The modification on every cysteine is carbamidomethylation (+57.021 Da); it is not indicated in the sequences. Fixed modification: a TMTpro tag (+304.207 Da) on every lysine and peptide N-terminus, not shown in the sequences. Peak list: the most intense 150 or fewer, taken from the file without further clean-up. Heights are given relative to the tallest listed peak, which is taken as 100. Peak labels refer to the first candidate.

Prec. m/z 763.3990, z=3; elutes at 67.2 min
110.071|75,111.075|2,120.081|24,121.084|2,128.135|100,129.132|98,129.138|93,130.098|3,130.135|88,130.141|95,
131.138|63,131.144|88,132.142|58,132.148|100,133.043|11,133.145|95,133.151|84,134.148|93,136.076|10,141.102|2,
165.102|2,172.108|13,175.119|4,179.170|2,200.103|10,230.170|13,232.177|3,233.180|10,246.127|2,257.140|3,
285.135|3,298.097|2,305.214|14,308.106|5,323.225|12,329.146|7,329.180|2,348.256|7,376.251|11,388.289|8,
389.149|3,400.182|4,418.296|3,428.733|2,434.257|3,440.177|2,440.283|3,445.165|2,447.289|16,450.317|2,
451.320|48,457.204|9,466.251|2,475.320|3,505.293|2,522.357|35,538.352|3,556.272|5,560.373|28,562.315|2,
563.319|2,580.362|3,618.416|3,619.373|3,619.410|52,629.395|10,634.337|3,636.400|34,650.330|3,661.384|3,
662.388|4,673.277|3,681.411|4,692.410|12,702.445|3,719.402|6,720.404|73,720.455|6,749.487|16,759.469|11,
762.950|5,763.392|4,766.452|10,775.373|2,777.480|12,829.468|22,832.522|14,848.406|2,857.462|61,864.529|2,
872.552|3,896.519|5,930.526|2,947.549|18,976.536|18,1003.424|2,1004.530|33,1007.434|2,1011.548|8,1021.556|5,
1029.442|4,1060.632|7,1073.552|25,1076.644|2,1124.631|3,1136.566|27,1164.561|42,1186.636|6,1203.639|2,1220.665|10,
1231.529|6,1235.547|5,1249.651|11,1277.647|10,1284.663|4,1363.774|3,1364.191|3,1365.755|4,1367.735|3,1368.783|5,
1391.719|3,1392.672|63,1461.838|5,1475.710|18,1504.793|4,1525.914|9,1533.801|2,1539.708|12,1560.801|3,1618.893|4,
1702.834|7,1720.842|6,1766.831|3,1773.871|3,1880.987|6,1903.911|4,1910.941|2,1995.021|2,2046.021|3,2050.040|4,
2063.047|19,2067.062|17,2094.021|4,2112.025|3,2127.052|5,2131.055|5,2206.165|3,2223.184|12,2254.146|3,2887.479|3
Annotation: 451.320 y1+ +K, 522.357 y2+ +A, 636.400 y3+ +N, 749.487 y4+ +L, 896.519 y5+ +M[+15.9949], 1011.548 y6+ +D, 1124.631 y7+ +I, 1284.663 y8+ +C, 376.251 b1+ +A, 447.289 b2+ +A, 560.373 b3+ +L, 720.404 b4+ +C, 857.462 b5+ +H, 1004.530 b6+ +F, 1164.561 b7+ +C, 1277.647 b8+ +I, 1392.672 b9+ +D, 1539.708 b10+ +M[+15.9949], 1766.831 b12+ +LN, 619.373 y3-NH3+, 832.522 y5-CH4SO+, 947.549 y6-CH4SO+, 1060.632 y7-CH4SO+, 1220.665 y8-CH4SO+, 1367.735 y9-CH4SO+, 1504.793 y10-CH4SO+, 1475.710 b10-CH4SO+, 1702.834 b12-CH4SO+, 1773.871 b13-CH4SO+, 348.256 a1+, 692.410 a4+, 829.468 a5+, 976.536 a6+, 1136.566 a7+, 1249.651 a8+, 257.140 HF-CO internal, 285.135 HF internal, 298.097 CH internal, 308.106 FC internal, 389.149 CID internal, 445.165 CHF internal, 110.071 imm. H, 120.081 imm. F, 133.043 imm. C(cam), 305.214 intact tag, 128.135 reporter ion, 129.132 reporter ion, 129.138 reporter ion, 130.135 reporter ion, 130.141 reporter ion, 131.138 reporter ion, 131.144 reporter ion, 132.142 reporter ion, 132.148 reporter ion, 133.145 reporter ion, 133.151 reporter ion, 134.148 reporter ion, 111.075 imm. H M+1, 121.084 imm. F M+1
Candidate sequences: {"AALCHFCIDM[+15.9949]LNAK": "very strong"}
Precursor error: -0.9 ppm
Intensity explained: 79%
Cleavages seen: 13 of 13
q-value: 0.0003
Protein: Alpha-soluble NSF attachment protein (Napa, P54921)
Organism: Rattus norvegicus
Precursor neutral mass: 2287.175 Da
Order not fixed by the main ion series: none

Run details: Source species: Rattus norvegicus. Sample conditions: material: hippocampus; time: aged (70 weeks old at start); tmt mix: ethanol gavage and water gavage rats; fraction: 15. Proteolytic enzyme: trypsin. Recorded on Q Exactive HF.